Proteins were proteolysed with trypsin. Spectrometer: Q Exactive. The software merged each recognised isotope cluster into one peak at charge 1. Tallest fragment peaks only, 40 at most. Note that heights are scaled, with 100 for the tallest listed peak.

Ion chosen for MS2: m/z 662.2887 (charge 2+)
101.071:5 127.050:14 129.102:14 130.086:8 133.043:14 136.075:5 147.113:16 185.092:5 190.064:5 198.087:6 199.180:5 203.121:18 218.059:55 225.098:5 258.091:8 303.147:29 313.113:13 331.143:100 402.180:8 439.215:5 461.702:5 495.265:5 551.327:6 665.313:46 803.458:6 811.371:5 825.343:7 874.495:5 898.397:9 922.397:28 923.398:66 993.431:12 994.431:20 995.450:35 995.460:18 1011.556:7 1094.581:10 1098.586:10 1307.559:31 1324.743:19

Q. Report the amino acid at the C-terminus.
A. K, that is, lysine.

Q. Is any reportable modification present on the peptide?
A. Yes, the peptide bears carbamidomethylation on C1 and carbamidomethylation on C6.

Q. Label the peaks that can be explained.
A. [(147.11, "y1 +K"), (439.22, "y3 +YE"), (665.31, "y5 +PE"), (825.34, "y6 +C[+57.0215]"), (922.40, "y7 +P"), (461.70, "y7^2"), (993.43, "y8 +A"), (218.06, "b2 +C[+57.0215]G"), (331.14, "b3 +I"), (402.18, "b4 +A"), (129.10, "y1-H2O"), (130.09, "y1-NH3"), (133.04, "a1"), (190.06, "a2"), (303.15, "a3"), (258.09, "PC[+57.0215] internal"), (136.08, "Y immonium")]

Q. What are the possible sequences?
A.
1) C[+57.0215]GIAPC[+57.0215]PEYEK (almost certain, 99%)

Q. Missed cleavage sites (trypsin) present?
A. None present.

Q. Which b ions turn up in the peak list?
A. b2, b3 and b4.

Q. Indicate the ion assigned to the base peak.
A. Ion: b3. m/z: 331.143. Corresponds to the first 3 residues (CGI), charge 1+.

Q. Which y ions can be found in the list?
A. y1, y3, y5, y6, y7 and y8.